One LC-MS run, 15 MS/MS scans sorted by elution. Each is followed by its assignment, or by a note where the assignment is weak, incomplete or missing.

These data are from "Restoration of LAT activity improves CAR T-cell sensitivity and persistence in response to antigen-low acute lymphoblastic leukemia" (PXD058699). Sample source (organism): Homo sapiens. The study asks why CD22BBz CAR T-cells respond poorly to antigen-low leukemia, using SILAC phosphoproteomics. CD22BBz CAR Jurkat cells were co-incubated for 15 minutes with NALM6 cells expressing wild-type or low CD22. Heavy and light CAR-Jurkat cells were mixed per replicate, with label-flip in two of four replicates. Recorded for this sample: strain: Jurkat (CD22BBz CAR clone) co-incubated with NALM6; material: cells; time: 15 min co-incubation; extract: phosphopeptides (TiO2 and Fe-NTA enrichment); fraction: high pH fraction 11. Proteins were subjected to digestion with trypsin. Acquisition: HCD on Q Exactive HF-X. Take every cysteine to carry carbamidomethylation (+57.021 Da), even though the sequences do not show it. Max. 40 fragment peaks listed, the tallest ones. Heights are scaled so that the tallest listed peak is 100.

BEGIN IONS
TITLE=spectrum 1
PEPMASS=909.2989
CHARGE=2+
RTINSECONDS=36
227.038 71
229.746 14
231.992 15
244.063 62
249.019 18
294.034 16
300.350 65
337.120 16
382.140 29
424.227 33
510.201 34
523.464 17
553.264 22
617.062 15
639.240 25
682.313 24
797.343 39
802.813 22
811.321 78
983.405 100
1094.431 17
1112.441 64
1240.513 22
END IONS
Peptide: GS[+79.9663]GS[+79.9663]EQEGEDEEGGER[+6.0201] (probable)
Chemical formula: C55[13C]6H96N20O40P2
Cleavages seen: 7 of 15
Observed mass: 1816.583 Da
Order not shown by the fragments: G1-E5, G8-E9, G13-R16
Annotation: 424.227 is y4, 553.264 is y5, 682.313 is y6, 797.343 is y7, 983.405 is y9, 1094.431 is y10-18, 1112.441 is y10, 1240.513 is y11

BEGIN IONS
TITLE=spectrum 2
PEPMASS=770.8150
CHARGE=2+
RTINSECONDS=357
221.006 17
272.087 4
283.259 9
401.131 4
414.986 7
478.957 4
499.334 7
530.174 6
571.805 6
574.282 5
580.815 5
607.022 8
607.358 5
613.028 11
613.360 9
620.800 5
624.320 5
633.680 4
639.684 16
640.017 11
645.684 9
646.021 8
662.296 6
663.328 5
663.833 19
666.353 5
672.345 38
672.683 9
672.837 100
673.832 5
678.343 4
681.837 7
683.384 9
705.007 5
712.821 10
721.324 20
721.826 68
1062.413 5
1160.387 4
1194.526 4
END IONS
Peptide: S[+79.9663]DSEEK[+4.0251]S[+79.9663]DSEK[+4.0251]K[+4.0251] (favoured) / SDS[+79.9663]EEK[+4.0251]S[+79.9663]DSEK[+4.0251]K[+4.0251] (outside chance)
Observed mass: 1539.615 Da
Annotation (best match): 272.087 is b3-98, 283.259 is y2, 401.131 is b4-98, 499.334 is y4, 530.174 is b5-98, 580.815 is y10-98^2, 620.800 is y10-18^2, 662.296 is b6-98, 683.384 is y6-98, 721.826 is parent-98^2, 1160.387 is b10-98

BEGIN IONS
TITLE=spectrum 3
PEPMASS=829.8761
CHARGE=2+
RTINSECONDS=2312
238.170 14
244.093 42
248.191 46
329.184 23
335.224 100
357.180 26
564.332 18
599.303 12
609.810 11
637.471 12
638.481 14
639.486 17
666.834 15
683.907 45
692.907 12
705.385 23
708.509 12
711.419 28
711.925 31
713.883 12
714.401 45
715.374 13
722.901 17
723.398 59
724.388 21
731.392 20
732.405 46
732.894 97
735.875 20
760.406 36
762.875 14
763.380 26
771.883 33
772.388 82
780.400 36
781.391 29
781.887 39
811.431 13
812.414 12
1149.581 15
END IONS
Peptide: LDNS[+79.9663]PNM[+15.9949]NITQPSK[+4.0251] (probable)
Chemical formula: C64H104[2H]4N19O28PS
Cleavages seen: 4 of 13
Observed mass: 1657.738 Da
Order not shown by the fragments: L1-S4, P5-I9, T10-Q11, S13-K14
Annotation: 238.170 is y2, 335.224 is y3, 564.332 is y5, 609.810 is y11-98^2, 666.834 is y12-98^2, 1149.581 is y10

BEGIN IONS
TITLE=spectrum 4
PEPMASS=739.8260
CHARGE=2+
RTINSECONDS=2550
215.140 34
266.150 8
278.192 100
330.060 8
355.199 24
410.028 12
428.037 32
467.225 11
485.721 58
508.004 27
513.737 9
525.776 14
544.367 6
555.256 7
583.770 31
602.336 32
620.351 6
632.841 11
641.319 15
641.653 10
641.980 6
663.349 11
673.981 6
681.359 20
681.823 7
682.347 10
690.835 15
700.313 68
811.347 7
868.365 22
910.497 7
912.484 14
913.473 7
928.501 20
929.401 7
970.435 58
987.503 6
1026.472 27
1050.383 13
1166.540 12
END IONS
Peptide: TLGT[+79.9663]PTQPGST[+79.9663]PR[+6.0201] (probable) / TLGT[+79.9663]PTQPGS[+79.9663]TPR[+6.0201] (outside chance)
Chemical formula: C49[13C]6H95N17O26P2
Cleavages seen: 4 of 12
Observed mass: 1477.637 Da
Order not shown by the fragments: T1-L2, G3-T4, P5-Q7, P8-T11, P12-R13
Annotation (best match): 215.140 is b2, 278.192 is y2, 355.199 is b4-98, 513.737 is y9^2, 555.256 is y10-98^2, 583.770 is y11-98^2, 602.336 is y6-98, 681.359 is b7-98, 690.835 is parent-98^2, 700.313 is y6, 811.347 is y7-17, 928.501 is y9-98, 1026.472 is y9, 1166.540 is y11-98

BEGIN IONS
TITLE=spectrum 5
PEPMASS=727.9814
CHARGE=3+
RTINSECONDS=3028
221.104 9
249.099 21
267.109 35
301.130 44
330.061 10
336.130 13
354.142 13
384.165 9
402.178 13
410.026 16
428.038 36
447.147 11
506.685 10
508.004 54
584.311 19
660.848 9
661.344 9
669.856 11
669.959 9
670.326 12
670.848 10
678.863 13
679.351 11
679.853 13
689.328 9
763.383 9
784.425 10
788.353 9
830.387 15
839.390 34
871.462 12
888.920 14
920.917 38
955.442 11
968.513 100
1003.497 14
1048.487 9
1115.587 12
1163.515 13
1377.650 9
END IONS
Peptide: SSPS[+79.9663]TENM[+15.9949]HFPSSISSQTR[+6.0201] (outside chance) / SS[+79.9663]PSTENM[+15.9949]HFPSSISSQTR[+6.0201] (outside chance) / SSPST[+79.9663]ENM[+15.9949]HFPSSISSQTR[+6.0201] (outside chance) / S[+79.9663]SPSTENM[+15.9949]HFPSSISSQTR[+6.0201] (outside chance)
Observed mass: 2180.922 Da
Annotation (best match): 584.311 is y5, 669.959 is y17^3, 784.425 is y7, 871.462 is y8, 955.442 is y17-98^2, 968.513 is y9, 1115.587 is y10

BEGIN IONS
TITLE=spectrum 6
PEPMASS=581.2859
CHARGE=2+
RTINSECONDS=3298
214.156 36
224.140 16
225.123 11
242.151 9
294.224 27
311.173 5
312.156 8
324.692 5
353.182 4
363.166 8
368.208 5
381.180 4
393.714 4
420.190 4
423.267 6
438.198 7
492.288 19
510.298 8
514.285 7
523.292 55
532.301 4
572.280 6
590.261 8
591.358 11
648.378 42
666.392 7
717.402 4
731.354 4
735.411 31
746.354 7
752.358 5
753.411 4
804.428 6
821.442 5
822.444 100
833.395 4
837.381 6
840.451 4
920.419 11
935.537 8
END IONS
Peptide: QLSSGVS[+79.9663]EIR[+6.0201] (secure)
Chemical formula: C38[13C]6H79N14O20P
Cleavages seen: 6 of 9
Observed mass: 1160.557 Da
Order not shown by the fragments: Q1-L2, G5-V6, I9-R10
Annotation: 214.156 is a2, 224.140 is b2-18, 225.123 is b2-17, 242.151 is b2, 294.224 is y2, 311.173 is b3-18, 312.156 is b3-17, 324.692 is y6-98^2, 368.208 is y7-98^2, 423.267 is y3, 492.288 is y4-98, 532.301 is parent-98^2, 572.280 is parent-18^2, 590.261 is y4, 591.358 is y5-98, 648.378 is y6-98, 735.411 is y7-98, 746.354 is y6, 822.444 is y8-98, 833.395 is y7, 920.419 is y8

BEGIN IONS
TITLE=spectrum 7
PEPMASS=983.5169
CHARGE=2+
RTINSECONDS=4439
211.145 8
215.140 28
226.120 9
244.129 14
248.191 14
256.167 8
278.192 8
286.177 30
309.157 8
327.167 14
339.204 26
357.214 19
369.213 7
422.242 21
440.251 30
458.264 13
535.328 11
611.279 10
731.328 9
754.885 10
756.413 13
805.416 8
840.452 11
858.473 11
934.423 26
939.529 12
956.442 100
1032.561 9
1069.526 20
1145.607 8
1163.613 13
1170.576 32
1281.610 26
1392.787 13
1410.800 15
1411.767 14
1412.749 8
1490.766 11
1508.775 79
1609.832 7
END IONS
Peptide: TIAATPIQTLPQSQST[+79.9663]PK[+4.0251] (uncertain) / TIAATPIQTLPQSQS[+79.9663]TPK[+4.0251] (outside chance) / TIAATPIQTLPQS[+79.9663]QSTPK[+4.0251] (outside chance)
Observed mass: 1965.019 Da
Annotation (best match): 211.145 is internal-PI, 215.140 is b2, 226.120 is internal-PQ, 244.129 is internal-AAT, 248.191 is y2, 256.167 is internal-IAA, 286.177 is b3, 339.204 is b4-18, 357.214 is b4, 440.251 is b5-18, 458.264 is b5, 731.328 is y6, 754.885 is y13^2, 805.416 is y14^2, 858.473 is y8-98, 956.442 is y8, 1069.526 is y9, 1170.576 is y10, 1281.610 is y11-17, 1410.800 is y13-98, 1490.766 is y13-18, 1508.775 is y13, 1609.832 is y14

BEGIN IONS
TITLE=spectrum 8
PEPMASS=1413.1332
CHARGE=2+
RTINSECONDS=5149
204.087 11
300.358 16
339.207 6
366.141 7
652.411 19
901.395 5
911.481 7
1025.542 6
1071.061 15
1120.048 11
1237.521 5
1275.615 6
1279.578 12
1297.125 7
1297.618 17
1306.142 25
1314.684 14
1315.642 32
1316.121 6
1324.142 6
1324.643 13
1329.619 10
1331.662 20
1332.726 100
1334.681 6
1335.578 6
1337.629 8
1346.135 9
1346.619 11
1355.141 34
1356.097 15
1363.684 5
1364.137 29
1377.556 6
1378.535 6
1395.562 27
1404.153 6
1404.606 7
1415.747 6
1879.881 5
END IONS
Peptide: GSTSSS[+79.9663]PYVAASHT[+79.9663]PPINGSDSILGTR[+6.0201] (uncertain) / GSTS[+79.9663]SSPYVAASHT[+79.9663]PPINGSDSILGTR[+6.0201] (outside chance) / GS[+79.9663]TSSSPYVAASHT[+79.9663]PPINGSDSILGTR[+6.0201] (outside chance) / GSTSS[+79.9663]SPYVAASHT[+79.9663]PPINGSDSILGTR[+6.0201] (outside chance)
Observed mass: 2824.252 Da
Annotation (best match): 339.207 is y3, 652.411 is y6, 911.481 is y9, 1025.542 is y10, 1071.061 is y21-98^2, 1120.048 is y21^2, 1332.726 is y13, 1364.137 is parent-98^2, 1395.562 is b14-98, 1404.606 is parent-17^2, 1415.747 is y14-98, 1879.881 is y18

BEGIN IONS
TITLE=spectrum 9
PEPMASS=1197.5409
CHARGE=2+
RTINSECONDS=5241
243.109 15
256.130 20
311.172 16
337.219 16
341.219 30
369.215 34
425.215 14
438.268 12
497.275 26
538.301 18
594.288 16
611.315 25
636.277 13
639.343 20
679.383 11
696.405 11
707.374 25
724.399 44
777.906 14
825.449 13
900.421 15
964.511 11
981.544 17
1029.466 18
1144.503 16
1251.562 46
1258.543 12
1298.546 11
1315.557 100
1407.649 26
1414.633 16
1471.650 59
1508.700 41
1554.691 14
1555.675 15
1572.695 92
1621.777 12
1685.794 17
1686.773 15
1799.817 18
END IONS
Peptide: SVS[+79.9663]IQNITGVGNDENM[+15.9949]SNTWK[+4.0251] (uncertain) / S[+79.9663]VSIQNITGVGNDENM[+15.9949]SNTWK[+4.0251] (uncertain)
Observed mass: 2393.067 Da
Annotation (best match): 243.109 is internal-QN, 256.130 is b3-98, 337.219 is y2, 369.215 is b4-98, 438.268 is y3, 497.275 is b5-98, 611.315 is b6-98, 639.343 is y5, 724.399 is b7-98, 825.449 is b8-98, 900.421 is y7, 981.544 is b10-98, 1029.466 is y8, 1144.503 is y9, 1251.562 is y11-64, 1258.543 is y10, 1298.546 is y11-17, 1315.557 is y11, 1407.649 is y13-64, 1414.633 is y12, 1471.650 is y13, 1508.700 is y14-64, 1554.691 is y14-18, 1555.675 is y14-17, 1572.695 is y14, 1621.777 is y15-64, 1685.794 is y15, 1799.817 is y16

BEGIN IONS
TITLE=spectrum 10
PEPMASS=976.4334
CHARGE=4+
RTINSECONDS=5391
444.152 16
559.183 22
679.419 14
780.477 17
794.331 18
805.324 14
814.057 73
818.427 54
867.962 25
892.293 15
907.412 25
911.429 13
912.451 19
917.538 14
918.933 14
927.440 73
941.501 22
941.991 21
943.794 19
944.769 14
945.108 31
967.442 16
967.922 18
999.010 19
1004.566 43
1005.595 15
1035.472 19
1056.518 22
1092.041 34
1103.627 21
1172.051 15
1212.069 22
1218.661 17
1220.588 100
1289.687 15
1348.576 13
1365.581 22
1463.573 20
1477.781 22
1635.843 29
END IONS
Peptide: K[+4.0251]SM[+15.9949]S[+79.9663]EDGGLQESNPCADDFVSASTADVSHTNLGTIR[+6.0201] (uncertain) / K[+4.0251]S[+79.9663]M[+15.9949]SEDGGLQESNPCADDFVSASTADVSHTNLGTIR[+6.0201] (uncertain)
Observed mass: 3901.704 Da
Annotation (best match): 559.183 is internal-PCADD, 679.419 is y6, 780.477 is y7, 794.331 is b8-98, 814.057 is y23^3, 818.427 is y16^2, 867.962 is y17^2, 892.293 is b8, 907.412 is b9-98, 917.538 is y8, 941.501 is y18^2, 999.010 is y19^2, 1004.566 is y9, 1035.472 is b10-98, 1056.518 is y20^2, 1092.041 is y21^2, 1103.627 is y10, 1172.051 is y22^2, 1212.069 is y23-17^2, 1218.661 is y11, 1220.588 is y23^2, 1289.687 is y12, 1365.581 is b13-98, 1463.573 is b13, 1477.781 is y14, 1635.843 is y16

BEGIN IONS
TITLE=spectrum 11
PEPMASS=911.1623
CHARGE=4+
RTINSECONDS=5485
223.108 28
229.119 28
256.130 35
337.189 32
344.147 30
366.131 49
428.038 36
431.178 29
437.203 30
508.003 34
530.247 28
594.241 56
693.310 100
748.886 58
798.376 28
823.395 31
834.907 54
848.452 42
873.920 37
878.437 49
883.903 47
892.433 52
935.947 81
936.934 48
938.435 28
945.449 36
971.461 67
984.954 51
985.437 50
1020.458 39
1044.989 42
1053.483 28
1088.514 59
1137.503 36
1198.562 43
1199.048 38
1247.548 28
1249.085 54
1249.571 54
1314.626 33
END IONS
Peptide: YSDVEVPASVTGYSFASDGDSGTCS[+79.9663]PLR[+6.0201]HSFQK[+4.0251] (uncertain) / YSDVEVPASVTGYSFASDGDS[+79.9663]GTCSPLR[+6.0201]HSFQK[+4.0251] (outside chance) / YSDVEVPASVTGYSFASDGDSGT[+79.9663]CSPLR[+6.0201]HSFQK[+4.0251] (outside chance)
Observed mass: 3640.620 Da
Annotation (best match): 223.108 is a2, 229.119 is internal-VE, 256.130 is internal-PAS, 344.147 is internal-DVE, 366.131 is b3, 431.178 is internal-SDVE, 594.241 is b5, 693.310 is b6, 748.886 is y13-98^2, 834.907 is y15-98^2, 883.903 is y15^2, 892.433 is y16-98^2, 935.947 is y17-98^2, 971.461 is y18-98^2, 1020.458 is y18^2, 1044.989 is y19-98^2, 1088.514 is y20-98^2, 1137.503 is y20^2, 1198.562 is y22-98^2, 1247.548 is y22^2, 1249.085 is y23-98^2

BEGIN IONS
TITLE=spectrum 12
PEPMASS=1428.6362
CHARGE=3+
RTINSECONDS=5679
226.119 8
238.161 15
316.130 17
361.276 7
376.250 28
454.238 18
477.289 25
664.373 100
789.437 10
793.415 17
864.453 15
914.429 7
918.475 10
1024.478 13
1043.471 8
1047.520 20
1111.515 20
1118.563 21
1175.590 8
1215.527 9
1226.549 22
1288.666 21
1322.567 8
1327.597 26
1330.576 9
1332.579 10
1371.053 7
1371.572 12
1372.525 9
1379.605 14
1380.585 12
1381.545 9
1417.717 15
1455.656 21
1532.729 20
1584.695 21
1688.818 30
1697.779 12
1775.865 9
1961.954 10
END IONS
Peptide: R[+6.0201]NLSPSQEEAGLEDGVSGEIS[+79.9663]DTELEQTDSCAEPLSEGR[+6.0201] (favoured) / R[+6.0201]NLSPSQEEAGLEDGVSGEISDT[+79.9663]ELEQTDSCAEPLSEGR[+6.0201] (outside chance) / R[+6.0201]NLSPSQEEAGLEDGVS[+79.9663]GEISDTELEQTDSCAEPLSEGR[+6.0201] (outside chance)
Observed mass: 4282.887 Da
Annotation (best match): 238.161 is y2, 454.238 is y4, 477.289 is b4, 664.373 is y6, 789.437 is b7, 793.415 is y7, 864.453 is y8, 918.475 is b8, 1024.478 is y9, 1047.520 is b9, 1111.515 is y10, 1118.563 is b10, 1175.590 is b11, 1226.549 is y11, 1288.666 is b12, 1327.597 is y12, 1417.717 is b13, 1455.656 is y13, 1532.729 is b14, 1584.695 is y14, 1688.818 is b16, 1697.779 is y15, 1775.865 is b17

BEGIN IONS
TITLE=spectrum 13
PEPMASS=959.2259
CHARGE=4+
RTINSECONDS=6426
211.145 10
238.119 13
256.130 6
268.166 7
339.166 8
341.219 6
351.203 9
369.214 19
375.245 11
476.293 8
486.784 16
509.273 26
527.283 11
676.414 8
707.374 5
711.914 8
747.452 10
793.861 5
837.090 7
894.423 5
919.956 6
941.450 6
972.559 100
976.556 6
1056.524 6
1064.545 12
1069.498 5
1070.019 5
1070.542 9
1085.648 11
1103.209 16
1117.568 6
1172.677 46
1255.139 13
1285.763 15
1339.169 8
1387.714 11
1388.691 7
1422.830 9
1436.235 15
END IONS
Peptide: GTPLGTPATS[+79.9663]PPPAPLCHSDDYVHISLPQATVTPPR[+6.0201] (favoured) / GTPLGTPAT[+79.9663]SPPPAPLCHSDDYVHISLPQATVTPPR[+6.0201] (outside chance)
Observed mass: 3832.874 Da
Annotation (best match): 211.145 is internal-PL, 238.119 is b3-18, 256.130 is b3, 268.166 is internal-PLG, 341.219 is a4, 351.203 is b4-18, 369.214 is b4, 375.245 is y3, 476.293 is y4, 486.784 is y9^2, 509.273 is b6-18, 527.283 is b6, 676.414 is y6, 711.914 is y13^2, 747.452 is y7, 837.090 is y22^3, 972.559 is y9, 1085.648 is y10, 1103.209 is y30^3, 1172.677 is y11, 1255.139 is y22^2, 1285.763 is y12, 1387.714 is y25^2, 1422.830 is y13, 1436.235 is y26^2

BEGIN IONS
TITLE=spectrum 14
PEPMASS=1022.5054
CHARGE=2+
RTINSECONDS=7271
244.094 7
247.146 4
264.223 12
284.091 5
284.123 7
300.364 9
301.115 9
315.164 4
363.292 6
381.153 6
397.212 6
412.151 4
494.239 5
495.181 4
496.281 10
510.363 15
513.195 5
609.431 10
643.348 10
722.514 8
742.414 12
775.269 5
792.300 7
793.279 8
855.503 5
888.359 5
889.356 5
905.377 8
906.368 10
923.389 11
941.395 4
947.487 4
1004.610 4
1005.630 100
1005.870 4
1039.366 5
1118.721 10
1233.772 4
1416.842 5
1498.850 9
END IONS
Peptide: EGDQTS[+79.9663]NNIPADIVFVLK[+4.0251] (uncertain) / EGDQT[+79.9663]SNNIPADIVFVLK[+4.0251] (outside chance)
Observed mass: 2042.996 Da
Annotation (best match): 244.094 is internal-DQ, 247.146 is internal-VF, 264.223 is y2, 284.091 is b3-18, 284.123 is internal-PAD, 301.115 is internal-GDQ, 363.292 is y3, 397.212 is internal-IPAD, 412.151 is b4-18, 496.281 is internal-PADIV, 510.363 is y4, 513.195 is b5-18, 609.431 is y5, 643.348 is internal-PADIVF, 722.514 is y6, 941.395 is b9-98, 1005.630 is y9, 1039.366 is b9, 1118.721 is y10

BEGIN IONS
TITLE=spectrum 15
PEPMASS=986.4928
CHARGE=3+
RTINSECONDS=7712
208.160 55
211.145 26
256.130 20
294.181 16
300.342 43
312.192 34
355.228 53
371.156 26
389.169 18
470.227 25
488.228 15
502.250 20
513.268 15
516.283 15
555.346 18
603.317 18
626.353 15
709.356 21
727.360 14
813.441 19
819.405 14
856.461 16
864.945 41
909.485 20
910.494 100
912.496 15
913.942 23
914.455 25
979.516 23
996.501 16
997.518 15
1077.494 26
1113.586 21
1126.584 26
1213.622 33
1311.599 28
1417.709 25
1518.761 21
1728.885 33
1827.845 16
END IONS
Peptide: VDSSVLGSLSSVPLTGFSFS[+79.9663]PGNSSLFGK[+4.0251] (probable)
Chemical formula: C129H198[2H]4N31O46P
Cleavages seen: 10 of 28
Observed mass: 2956.457 Da
Order not shown by the fragments: V1-S4, L6-V12, P13-F17, S18-F19, G22-S24, S25-L26, G28-K29
Annotation: 208.160 is y2, 211.145 is internal-PL, 294.181 is internal-PLT-18, 312.192 is internal-PLT, 355.228 is y3, 371.156 is b4-18, 389.169 is b4, 470.227 is b5-18, 488.228 is b5, 516.283 is internal-PLTGF, 555.346 is y5, 603.317 is internal-PLTGFS, 709.356 is y14-98^2, 727.360 is b8-18, 813.441 is y8, 864.945 is y17-98^2, 910.494 is y9, 913.942 is y17^2, 979.516 is y10-98, 1077.494 is y10, 1113.586 is b12-18, 1126.584 is y11-98, 1213.622 is y12-98, 1311.599 is y12, 1417.709 is y14-98, 1518.761 is y15-98, 1728.885 is y17-98